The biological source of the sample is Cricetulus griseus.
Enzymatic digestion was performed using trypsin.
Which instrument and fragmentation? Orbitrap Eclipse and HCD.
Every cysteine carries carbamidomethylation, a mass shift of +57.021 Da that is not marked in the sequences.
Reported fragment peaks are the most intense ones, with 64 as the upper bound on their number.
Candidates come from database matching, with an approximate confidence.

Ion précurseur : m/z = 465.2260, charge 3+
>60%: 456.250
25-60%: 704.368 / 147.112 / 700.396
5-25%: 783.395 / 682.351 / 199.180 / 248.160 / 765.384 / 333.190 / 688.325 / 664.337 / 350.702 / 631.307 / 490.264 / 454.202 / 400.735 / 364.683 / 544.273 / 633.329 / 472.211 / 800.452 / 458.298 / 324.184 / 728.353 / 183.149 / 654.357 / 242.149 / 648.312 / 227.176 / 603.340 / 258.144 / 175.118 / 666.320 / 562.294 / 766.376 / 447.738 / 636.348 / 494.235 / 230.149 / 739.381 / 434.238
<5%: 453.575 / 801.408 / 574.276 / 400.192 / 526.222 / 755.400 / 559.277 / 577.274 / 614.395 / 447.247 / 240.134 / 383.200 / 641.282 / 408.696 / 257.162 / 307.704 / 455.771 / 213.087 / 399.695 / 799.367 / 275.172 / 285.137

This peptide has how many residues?
Length: 13 residues.

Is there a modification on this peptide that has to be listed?
No, there is none to report.

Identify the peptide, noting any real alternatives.
ENHLTAPSGPDQK
Assignment confidence: 99%

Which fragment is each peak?
y1 (147.112), y6 (631.307), y7++ (364.683), y5 (544.273), y7 (728.353), b6-H2O (648.312), y2-NH3 (258.144), b6 (666.320), b4 (494.235), b5-H2O (577.274), y2-H2O (257.162), y2 (275.172)
Looks chimeric with: LIAAQTGTR (2+), giving y1 (175.118), b2 (227.176), y3 (333.190), y4 (434.238), y5 (562.294), y6 (633.329), y7 (704.368)